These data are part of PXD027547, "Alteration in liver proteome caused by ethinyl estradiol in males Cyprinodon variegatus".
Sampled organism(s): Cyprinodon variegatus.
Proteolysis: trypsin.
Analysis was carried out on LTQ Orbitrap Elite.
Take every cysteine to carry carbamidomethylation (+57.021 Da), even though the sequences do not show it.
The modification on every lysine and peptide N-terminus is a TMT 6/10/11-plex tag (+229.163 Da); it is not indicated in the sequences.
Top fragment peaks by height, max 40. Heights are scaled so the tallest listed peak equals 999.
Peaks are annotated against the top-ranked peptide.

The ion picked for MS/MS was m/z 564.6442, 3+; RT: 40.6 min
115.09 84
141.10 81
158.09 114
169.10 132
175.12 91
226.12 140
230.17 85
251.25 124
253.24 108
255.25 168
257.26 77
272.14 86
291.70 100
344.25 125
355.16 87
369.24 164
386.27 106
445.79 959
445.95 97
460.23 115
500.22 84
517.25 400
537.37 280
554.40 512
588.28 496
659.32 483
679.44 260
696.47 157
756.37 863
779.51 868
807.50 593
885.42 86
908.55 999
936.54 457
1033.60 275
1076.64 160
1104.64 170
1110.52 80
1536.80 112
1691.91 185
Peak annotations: y1 +R (175.12), y6 (460.23), y7 +G (517.25), y8 +A (588.28), y9 +A (659.32), y10 +P (756.37), y11 +E (885.42), y13 +PQ (1110.52), b1 +R (386.27), b3^2 +PV (291.70), b4 +P (679.44), b5 +Q (807.50), b6 +E (936.54), b7 +P (1033.60), b8 +A (1104.64), y1-NH3 (158.09), y3-NH3 (272.14), y7-NH3 (500.22), a3 (554.40), a5 (779.51), a6 (908.55), a8 (1076.64), p (1691.91), int. PA-CO (141.10), int. PA (169.10), int. PQ (226.12), int. PQE (355.16), intact tag (230.17)
Candidates:
  RPVPQEPAAGGGGGGR: 0.99
Modifications: only the fixed ones; Molecular formula: C68[13C]4H119N24[15N]O22; Matched intensity: 77%; Backbone bonds with an ion: 10 of 15; Protein: Derlin (A0A3Q2G197); Residues whose order the peaks leave open: P2-V3